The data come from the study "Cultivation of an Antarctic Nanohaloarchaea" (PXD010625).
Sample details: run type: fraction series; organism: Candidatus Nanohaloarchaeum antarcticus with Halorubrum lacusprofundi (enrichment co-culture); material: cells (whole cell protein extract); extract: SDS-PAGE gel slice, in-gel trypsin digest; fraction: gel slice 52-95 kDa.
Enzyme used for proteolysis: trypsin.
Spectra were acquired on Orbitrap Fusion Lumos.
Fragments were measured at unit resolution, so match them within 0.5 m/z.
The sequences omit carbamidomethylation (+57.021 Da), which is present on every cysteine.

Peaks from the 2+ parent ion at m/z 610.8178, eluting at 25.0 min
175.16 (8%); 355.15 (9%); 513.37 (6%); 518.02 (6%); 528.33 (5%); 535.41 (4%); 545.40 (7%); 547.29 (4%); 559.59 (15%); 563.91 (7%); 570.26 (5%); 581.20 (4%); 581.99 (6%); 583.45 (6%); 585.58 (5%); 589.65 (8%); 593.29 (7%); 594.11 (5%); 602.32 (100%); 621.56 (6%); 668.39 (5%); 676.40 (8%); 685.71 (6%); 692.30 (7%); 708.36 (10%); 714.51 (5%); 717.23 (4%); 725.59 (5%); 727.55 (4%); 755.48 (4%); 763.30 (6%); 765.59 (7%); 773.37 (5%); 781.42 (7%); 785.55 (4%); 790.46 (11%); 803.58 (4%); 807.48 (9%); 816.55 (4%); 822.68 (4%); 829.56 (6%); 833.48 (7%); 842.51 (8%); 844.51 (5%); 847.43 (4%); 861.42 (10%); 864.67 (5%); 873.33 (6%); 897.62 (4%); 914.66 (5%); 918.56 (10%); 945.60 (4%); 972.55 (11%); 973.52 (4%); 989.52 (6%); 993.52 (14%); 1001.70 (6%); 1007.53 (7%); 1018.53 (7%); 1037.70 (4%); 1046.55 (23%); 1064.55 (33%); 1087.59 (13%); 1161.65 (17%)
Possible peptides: {"RAWVYNAGQR": 0.99}
Modified residues: none | Cleavages seen: 9 of 9 | Residues whose order the peaks leave open: none
Explained peaks: 175.16 y1, 355.15 y6^2, 513.37 b4, 528.33 y5-NH3, 545.40 y5, 676.40 b5, 708.36 y6, 773.37 b6-NH3, 790.46 b6, 807.48 y7, 833.48 a7, 844.51 b7-NH3, 861.42 b7, 918.56 b8, 993.52 y8, 1018.53 a9, 1046.55 b9, 1064.55 y9